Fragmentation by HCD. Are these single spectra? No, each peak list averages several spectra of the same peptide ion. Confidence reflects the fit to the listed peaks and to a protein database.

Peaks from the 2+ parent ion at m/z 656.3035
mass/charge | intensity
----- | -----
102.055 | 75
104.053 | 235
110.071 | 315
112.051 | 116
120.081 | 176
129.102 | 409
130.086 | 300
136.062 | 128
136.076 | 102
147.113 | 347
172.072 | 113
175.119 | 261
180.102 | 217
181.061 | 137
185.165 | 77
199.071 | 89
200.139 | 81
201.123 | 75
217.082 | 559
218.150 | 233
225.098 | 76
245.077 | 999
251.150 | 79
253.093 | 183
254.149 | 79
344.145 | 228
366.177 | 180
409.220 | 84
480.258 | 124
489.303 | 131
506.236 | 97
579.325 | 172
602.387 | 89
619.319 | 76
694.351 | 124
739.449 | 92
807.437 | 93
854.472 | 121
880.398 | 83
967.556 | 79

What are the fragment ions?
mz,ion
175.119,y1
104.053,immonium M
120.081,immonium F
579.325,y5
480.258,y4
694.351,y6
807.437,y7
409.220,y3

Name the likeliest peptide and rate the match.
MGNSDLDVAFSR
Match confidence: 99%

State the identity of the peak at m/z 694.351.
m/z 694.351 corresponds to y6, i.e. the last 6 residues (DVAFSR), charge 1+.

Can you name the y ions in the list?
y1, y3, y4, y5, y6 and y7.